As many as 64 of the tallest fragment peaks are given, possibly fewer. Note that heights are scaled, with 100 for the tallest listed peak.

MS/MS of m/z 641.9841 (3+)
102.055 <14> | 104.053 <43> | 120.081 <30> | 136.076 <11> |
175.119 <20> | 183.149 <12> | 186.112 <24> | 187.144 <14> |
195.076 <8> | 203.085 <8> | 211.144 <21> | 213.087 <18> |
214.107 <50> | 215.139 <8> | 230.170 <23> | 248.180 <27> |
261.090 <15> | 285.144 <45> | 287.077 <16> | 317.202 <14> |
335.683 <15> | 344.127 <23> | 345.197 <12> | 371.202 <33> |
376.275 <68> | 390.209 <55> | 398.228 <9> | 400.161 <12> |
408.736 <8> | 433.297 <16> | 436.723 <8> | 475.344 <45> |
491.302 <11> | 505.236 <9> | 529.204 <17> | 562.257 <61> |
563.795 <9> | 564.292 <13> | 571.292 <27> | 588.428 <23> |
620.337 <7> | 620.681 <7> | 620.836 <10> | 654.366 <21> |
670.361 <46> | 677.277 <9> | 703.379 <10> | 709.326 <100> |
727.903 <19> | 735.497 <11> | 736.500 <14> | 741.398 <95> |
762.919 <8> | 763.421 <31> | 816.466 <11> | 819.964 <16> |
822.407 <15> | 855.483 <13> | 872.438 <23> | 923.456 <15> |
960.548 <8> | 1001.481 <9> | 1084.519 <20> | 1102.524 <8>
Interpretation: (tmt)-DPEVAMETIFGDGSAR [confident]
Precursor error: +3.0 ppm | Share of listed intensity explained: 48% | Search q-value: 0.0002 | Order not fixed by the main ion series: P2-E3, G13-A15
What each peak is:
102.055 <14> [imm. E] | 104.053 <43> [imm. M] | 120.081 <30> [imm. F] | 136.076 <11> [unassigned] |
175.119 <20> [y1] | 183.149 <12> [unassigned] | 186.112 <24> [unassigned] | 187.144 <14> [internal-TI-CO] |
195.076 <8> [unassigned] | 203.085 <8> [internal-AM] | 211.144 <21> [unassigned] | 213.087 <18> [unassigned] |
214.107 <50> [unassigned] | 215.139 <8> [internal-TI] | 230.170 <23> [cleaved tag] | 248.180 <27> [unassigned] |
261.090 <15> [internal-ME] | 285.144 <45> [unassigned] | 287.077 <16> [unassigned] | 317.202 <14> [a1] |
335.683 <15> [unassigned] | 344.127 <23> [unassigned] | 345.197 <12> [b1] | 371.202 <33> [unassigned] |
376.275 <68> [unassigned] | 390.209 <55> [y4] | 398.228 <9> [unassigned] | 400.161 <12> [unassigned] |
408.736 <8> [unassigned] | 433.297 <16> [unassigned] | 436.723 <8> [unassigned] | 475.344 <45> [unassigned] |
491.302 <11> [unassigned] | 505.236 <9> [y5] | 529.204 <17> [unassigned] | 562.257 <61> [y6] |
563.795 <9> [unassigned] | 564.292 <13> [unassigned] | 571.292 <27> [b3] | 588.428 <23> [unassigned] |
620.337 <7> [unassigned] | 620.681 <7> [unassigned] | 620.836 <10> [unassigned] | 654.366 <21> [unassigned] |
670.361 <46> [b4] | 677.277 <9> [unassigned] | 703.379 <10> [unassigned] | 709.326 <100> [y7] |
727.903 <19> [unassigned] | 735.497 <11> [unassigned] | 736.500 <14> [unassigned] | 741.398 <95> [b5] |
762.919 <8> [unassigned] | 763.421 <31> [unassigned] | 816.466 <11> [unassigned] | 819.964 <16> [unassigned] |
822.407 <15> [y8] | 855.483 <13> [unassigned] | 872.438 <23> [b6] | 923.456 <15> [y9] |
960.548 <8> [unassigned] | 1001.481 <9> [b7] | 1084.519 <20> [b8-H2O] | 1102.524 <8> [b8]

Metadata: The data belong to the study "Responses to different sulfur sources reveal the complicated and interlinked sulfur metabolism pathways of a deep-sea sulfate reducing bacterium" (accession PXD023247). The sample under study is from Oceanidesulfovibrio marinus. The sample: run type: fraction series; strain: CS1; material: cells. Digestion enzyme: trypsin. Acquired on Q Exactive Plus with HCD.